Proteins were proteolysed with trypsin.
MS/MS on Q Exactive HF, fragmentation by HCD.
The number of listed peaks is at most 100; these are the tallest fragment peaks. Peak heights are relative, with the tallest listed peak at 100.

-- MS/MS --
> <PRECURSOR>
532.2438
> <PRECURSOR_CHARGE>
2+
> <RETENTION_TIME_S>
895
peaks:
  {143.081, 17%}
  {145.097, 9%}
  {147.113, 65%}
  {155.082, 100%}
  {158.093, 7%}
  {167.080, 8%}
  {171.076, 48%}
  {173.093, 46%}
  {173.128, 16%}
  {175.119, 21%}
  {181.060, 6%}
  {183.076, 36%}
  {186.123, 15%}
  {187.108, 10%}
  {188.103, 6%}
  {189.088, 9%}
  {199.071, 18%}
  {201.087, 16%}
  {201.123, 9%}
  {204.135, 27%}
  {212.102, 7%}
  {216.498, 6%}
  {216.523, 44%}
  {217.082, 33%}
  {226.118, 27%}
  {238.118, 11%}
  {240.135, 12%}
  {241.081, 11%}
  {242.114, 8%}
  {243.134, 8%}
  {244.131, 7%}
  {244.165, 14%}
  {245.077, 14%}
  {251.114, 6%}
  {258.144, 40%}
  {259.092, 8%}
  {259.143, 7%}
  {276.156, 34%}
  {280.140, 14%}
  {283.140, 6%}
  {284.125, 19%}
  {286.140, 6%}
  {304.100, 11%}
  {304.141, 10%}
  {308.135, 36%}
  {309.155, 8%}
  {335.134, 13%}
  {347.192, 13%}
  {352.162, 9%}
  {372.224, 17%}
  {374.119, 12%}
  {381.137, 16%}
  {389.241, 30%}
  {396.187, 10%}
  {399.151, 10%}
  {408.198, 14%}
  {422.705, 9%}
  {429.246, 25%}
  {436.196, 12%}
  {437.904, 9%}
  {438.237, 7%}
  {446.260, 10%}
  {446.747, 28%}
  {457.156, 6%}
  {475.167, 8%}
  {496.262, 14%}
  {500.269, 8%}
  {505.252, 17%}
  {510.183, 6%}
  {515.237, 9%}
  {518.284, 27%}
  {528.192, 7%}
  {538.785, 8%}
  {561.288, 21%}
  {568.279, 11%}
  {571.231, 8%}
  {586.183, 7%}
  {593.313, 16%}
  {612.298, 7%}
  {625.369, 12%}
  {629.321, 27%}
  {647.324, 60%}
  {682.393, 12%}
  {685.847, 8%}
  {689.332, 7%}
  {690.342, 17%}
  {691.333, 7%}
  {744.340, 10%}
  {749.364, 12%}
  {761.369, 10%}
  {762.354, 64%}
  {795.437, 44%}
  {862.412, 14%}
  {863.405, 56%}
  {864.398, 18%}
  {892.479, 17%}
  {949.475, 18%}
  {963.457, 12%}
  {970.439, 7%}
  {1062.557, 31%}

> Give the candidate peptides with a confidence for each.
1. EATDEELEK | 99%

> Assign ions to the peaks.
147.11 -> y(1); 173.09 -> a(2); 183.08 -> b(2)-H2O; 201.09 -> b(2); 258.14 -> y(2)-H2O; 276.16 -> y(2); 284.13 -> b(3)-H2O; 374.12 -> int DEE; 389.24 -> y(3); 399.15 -> b(4)-H2O; 475.17 -> int TDEE; 500.27 -> y(4)-H2O; 518.28 -> y(4); 528.19 -> b(5)-H2O; 629.32 -> y(5)-H2O; 647.32 -> y(5); 744.34 -> y(6)-H2O; 762.35 -> y(6); 863.41 -> y(7)

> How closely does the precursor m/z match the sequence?
Error +1.3 ppm vs. calculated m/z 532.2431.

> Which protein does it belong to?
Cullin-4B (CUL4B, A0AAA9T9F6), residues 592 to 600.

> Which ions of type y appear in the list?
y1, y2, y3, y4, y5, y6 and y7.